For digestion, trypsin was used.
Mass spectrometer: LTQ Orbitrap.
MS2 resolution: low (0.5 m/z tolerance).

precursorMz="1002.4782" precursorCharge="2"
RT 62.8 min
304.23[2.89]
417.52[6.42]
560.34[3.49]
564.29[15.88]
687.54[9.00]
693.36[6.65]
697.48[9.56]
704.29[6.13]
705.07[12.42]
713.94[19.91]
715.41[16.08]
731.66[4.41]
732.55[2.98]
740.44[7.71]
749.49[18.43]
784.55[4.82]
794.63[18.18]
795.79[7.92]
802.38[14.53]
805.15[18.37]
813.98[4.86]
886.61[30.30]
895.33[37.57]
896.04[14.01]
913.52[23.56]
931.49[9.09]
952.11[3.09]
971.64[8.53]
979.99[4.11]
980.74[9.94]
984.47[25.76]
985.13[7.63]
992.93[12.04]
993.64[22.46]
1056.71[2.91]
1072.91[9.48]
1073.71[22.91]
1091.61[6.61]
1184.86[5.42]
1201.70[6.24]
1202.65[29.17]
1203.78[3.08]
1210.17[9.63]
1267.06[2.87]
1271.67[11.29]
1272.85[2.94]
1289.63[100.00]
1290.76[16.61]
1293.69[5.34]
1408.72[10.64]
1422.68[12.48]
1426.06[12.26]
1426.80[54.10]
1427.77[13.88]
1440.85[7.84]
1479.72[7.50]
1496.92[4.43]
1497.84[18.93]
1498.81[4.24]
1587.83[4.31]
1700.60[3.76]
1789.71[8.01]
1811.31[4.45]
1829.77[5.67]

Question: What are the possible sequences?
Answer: TIYEAHSEC(+57.02)LTEFIER(+6.02)
Match confidence: firm

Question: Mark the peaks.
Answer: {"y_7": 913.52, "y_8": 1073.71, "y_9": 1202.65, "y_10": 1289.63, "y_11": 1426.80, "y_11(2+)": 713.94, "y_12": 1497.84, "y_12(2+)": 749.49, "y_13(2+)": 813.98, "y_14": 1789.71, "y_14(2+)": 895.33, "y_15(2+)": 952.11, "b_6": 715.41, "b_7": 802.38, "b_8": 931.49, "b_9": 1091.61, "y_8-NH3": 1056.71, "y_10-H2O": 1271.67, "y_11-H2O": 1408.72, "y_11-H2O(2+)": 705.07, "y_12-H2O": 1479.72, "y_12-H2O(2+)": 740.44, "y_13-H2O(2+)": 805.15, "y_14-H2O(2+)": 886.61, "b_5-H2O": 560.34, "b_6-H2O": 697.48, "b_7-H2O": 784.55, "a_6": 687.54, "prec-H2O(2+)": 993.64, "y_9 13C": 1203.78, "y_10-H2O 13C": 1272.85, "y_10 13C": 1290.76, "y_11 13C": 1427.77, "y_12 13C": 1498.81}